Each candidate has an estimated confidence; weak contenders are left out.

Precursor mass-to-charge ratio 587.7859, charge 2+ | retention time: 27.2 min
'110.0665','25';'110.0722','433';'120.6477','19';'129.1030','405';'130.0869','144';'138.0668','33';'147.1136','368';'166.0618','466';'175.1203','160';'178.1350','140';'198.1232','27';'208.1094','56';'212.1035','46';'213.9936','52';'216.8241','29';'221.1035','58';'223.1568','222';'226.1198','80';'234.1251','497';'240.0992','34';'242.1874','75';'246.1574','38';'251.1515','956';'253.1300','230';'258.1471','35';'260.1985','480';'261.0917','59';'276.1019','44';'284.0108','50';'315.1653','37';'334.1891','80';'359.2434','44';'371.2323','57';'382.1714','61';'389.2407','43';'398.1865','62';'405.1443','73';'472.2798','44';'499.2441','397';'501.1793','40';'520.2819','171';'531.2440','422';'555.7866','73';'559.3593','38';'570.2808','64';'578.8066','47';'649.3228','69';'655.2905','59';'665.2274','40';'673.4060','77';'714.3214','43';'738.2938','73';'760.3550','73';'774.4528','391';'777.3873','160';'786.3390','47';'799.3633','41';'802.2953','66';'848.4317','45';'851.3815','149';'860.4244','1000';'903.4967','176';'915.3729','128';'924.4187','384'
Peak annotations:
y1+: 147.1136
y2+: 260.1985
y3+: 389.2407
y4+: 520.2819
y5+: 649.3228
y6+: 777.3873
y7+: 924.4187
y8++: 531.2440
b2+: 251.1515
b3+: 398.1865
b5+: 655.2905
b6+: 786.3390
b7+: 915.3729
y1-H2O+: 129.1030
y1-NH3+: 130.0869
y2-H2O+: 242.1874
y3-H2O+: 371.2323
y6-NH3+: 760.3550
y7-CH4SO+: 860.4244
y8-CH4SO++: 499.2441
b3-CH4SO+: 334.1891
b7-CH4SO+: 851.3815
a2+: 223.1568
prec-CH4SO++: 555.7866
internal-EM: 261.0917
internal-M(ox)Q: 276.1019
internal-M(ox)QE: 405.1443
imm. H: 110.0722
Proposed sequence: IHM(ox)QEMELK
Reliability: secure
Modified residues: oxidation on M3; Elemental formula: C49H83N13O16S2; Bond coverage: 8 of 8; Taxon: Homo sapiens; Measured neutral mass: 1173.557 Da; Residues whose order the peaks leave open: none

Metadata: Sample source (organism): Homo sapiens. The sample was digested using trypsin. The fragments were produced by HCD.